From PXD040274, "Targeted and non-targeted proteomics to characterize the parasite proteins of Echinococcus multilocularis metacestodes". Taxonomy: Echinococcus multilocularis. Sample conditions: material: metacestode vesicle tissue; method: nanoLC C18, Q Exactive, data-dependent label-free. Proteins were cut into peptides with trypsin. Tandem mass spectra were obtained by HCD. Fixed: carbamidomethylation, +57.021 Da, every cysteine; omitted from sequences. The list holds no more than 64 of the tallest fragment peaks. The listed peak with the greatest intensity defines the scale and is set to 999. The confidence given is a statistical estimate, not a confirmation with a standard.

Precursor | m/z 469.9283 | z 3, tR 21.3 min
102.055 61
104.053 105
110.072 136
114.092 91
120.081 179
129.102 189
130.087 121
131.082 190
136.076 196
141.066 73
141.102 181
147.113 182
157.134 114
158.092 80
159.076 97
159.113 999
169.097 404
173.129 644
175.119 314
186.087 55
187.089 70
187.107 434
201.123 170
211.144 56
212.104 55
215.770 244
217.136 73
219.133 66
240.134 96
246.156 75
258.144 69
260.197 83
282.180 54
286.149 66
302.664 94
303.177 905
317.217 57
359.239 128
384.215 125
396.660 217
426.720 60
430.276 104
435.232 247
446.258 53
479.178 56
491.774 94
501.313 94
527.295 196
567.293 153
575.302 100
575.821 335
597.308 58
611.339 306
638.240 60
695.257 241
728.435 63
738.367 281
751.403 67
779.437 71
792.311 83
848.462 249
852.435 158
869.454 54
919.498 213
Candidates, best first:
  SVAPAIPTRPDQR, 0.99
Precursor error: +0.0 ppm
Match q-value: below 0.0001
Protein: Adenylyl cyclase-associated protein (EmuJ_000897100, A0A068YG57)
Protein positions: 281-293
Organism: Echinococcus multilocularis
Order taken from the database: S1-V2, P7-D11
Marked peaks: y1 = 175.119; y2 = 303.177; y7 = 869.454; y7^2 = 435.232; y8^2 = 491.774; y9^2 = 527.295; y10^2 = 575.821; y10^3 = 384.215; y11^2 = 611.339; b2 = 187.107; b3 = 258.144; y1-NH3 = 158.092; y2-NH3 = 286.149; y7-NH3 = 852.435; y7-NH3^2 = 426.720; b2-H2O = 169.097; b3-H2O = 240.134; a2 = 159.113; int IP = 211.144; int PAI = 282.180
Further peaks fit a co-eluting peptide: ANTEHELNAALAR (3+), giving b2 = 186.087; y2 = 246.156; y3 = 359.239; y4 = 430.276; y5 = 501.313; y7 = 728.435